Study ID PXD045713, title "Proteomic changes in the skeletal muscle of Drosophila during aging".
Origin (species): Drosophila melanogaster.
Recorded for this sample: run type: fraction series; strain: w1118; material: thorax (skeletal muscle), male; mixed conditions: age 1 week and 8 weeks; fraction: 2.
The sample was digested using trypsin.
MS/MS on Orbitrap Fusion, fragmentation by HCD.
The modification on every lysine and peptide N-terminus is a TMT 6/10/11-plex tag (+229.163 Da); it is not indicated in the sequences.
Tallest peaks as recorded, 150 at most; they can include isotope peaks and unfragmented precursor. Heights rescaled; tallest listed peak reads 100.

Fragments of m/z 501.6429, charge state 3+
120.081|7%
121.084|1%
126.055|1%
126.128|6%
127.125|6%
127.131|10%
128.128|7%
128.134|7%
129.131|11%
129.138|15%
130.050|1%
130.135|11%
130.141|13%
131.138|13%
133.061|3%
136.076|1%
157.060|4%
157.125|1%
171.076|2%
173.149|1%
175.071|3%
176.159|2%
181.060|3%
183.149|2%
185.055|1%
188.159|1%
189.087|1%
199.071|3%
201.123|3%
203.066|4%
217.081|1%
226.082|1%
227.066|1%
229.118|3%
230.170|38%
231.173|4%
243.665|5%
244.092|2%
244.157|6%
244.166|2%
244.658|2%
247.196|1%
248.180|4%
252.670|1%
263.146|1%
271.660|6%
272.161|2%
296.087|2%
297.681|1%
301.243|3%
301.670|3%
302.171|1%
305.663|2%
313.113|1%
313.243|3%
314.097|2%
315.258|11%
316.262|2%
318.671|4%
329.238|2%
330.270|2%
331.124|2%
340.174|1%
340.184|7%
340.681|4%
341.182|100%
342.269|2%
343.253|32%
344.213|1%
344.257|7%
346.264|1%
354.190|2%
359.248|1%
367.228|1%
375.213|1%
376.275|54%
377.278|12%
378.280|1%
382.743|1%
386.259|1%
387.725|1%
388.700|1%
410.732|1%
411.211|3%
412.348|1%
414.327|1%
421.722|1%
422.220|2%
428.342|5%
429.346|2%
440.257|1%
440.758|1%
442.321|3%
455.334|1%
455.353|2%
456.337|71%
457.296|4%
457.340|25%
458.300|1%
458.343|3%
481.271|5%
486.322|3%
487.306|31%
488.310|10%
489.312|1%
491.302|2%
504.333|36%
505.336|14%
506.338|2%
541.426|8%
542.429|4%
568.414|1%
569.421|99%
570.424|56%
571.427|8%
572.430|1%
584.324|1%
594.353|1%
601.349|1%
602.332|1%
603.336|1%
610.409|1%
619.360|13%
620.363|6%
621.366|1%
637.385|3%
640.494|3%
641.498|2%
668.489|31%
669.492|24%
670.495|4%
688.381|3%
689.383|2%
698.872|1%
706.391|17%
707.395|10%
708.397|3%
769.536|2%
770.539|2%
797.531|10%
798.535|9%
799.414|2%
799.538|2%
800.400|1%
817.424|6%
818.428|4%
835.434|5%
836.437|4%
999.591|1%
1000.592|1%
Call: ILLVESDQK
P(correct): 0.99
Also possible: nothing close
Mods: only the fixed ones
Formula: C62[13C]8H121N13[15N]2O20
Calculated monoisotopic mass: 1501.9121 Da
Source protein: Angiotensin-converting enzyme (Ance-3, Q8SXX2)
Position in protein: 215-223
Assigned peaks: 126.128 reporter, 127.125 reporter, 127.131 reporter, 128.128 reporter, 128.134 reporter, 129.131 reporter, 129.138 reporter, 130.135 reporter, 130.141 reporter, 131.138 reporter, 175.071 int SD-CO, 185.055 int SD-H2O, 189.087 int ES-CO, 199.071 int ES-H2O, 201.123 int VE-CO, 203.066 int SD, 217.081 int ES, 229.118 int VE, 230.170 tag ion, 231.173 tag ion iso1, 244.092 int DQ, 244.157 y2-NH3^2+, 244.658 y2-NH3^2+ iso1, 252.670 y2^2+, 301.670 y3-NH3^2+, 302.171 y3-NH3^2+ iso1, 313.113 int SDQ-H2O, 315.258 a1, 316.262 a1 iso1, 331.124 int SDQ, 343.253 b1, 344.257 b1 iso1, 359.248 y1-NH3, 376.275 y1, 377.278 y1 iso1, 378.280 y1 iso2, 428.342 a2, 429.346 a2 iso1, 456.337 b2, 457.340 b2 iso1, 458.343 b2 iso2, 486.322 y2-H2O, 487.306 y2-NH3, 488.310 y2-NH3 iso1, 489.312 y2-NH3 iso2, 504.333 y2, 505.336 y2 iso1, 506.338 y2 iso2, 541.426 a3, 542.429 a3 iso1, 569.421 b3, 570.424 b3 iso1, 571.427 b3 iso2, 572.430 b3 iso3, 601.349 y3-H2O, 602.332 y3-NH3, 619.360 y3, 620.363 y3 iso1, 621.366 y3 iso2, 640.494 a4, 641.498 a4 iso1, 668.489 b4, 669.492 b4 iso1, 670.495 b4 iso2, 688.381 y4-H2O, 689.383 y4-H2O iso1, 706.391 y4, 707.395 y4 iso1, 708.397 y4 iso2, 769.536 a5, 770.539 a5 iso1, 797.531 b5, 798.535 b5 iso1, 799.538 b5 iso2, 817.424 y5-H2O, 818.428 y5-H2O iso1, 835.434 y5, 836.437 y5 iso1, 999.591 b7, 1000.592 b7 iso1